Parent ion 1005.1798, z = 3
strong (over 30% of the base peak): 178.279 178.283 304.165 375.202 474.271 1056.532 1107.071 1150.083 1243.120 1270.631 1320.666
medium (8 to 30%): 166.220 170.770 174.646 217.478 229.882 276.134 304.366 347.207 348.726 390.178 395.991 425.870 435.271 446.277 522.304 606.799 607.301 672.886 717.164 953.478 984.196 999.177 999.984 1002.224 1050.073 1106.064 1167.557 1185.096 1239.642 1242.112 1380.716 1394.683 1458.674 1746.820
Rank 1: VGFAVGNASVIEAINLYQDHM[+15.9949]FVSLFR, probable, 90%
Elemental formula: C138H209N35O39S
Monoisotopic mass: 3012.5168 Da
Mass error: +0.3 ppm
Matched intensity: 45%
Bond coverage: 12 of 26
Protein's organism: Bacillus subtilis
Fragment matches:
276.134	internal-GFA
304.165	b3
347.207	a4
375.202	b4
435.271	y3
446.277	a5
474.271	b5
522.304	y4
999.177	precursor-18^3
999.984	y16^2
1056.532	y17^2
1106.064	y18^2
1167.557	y9
1185.096	y20^2
1242.112	y21^2
1270.631	y22^2
1394.683	y11-64
1458.674	y11

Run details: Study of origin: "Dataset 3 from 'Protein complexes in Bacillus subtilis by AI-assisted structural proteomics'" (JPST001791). Biological source: Bacillus subtilis subsp. subtilis str. 168. Conditions of this sample: strain: 168; material: cells, soluble proteome; treatment: in-cell crosslinking with DSSO; extract: crosslinked peptides enriched by cation exchange and size exclusion chromatography. Protease used: trypsin. MS/MS acquired on Orbitrap Fusion Lumos.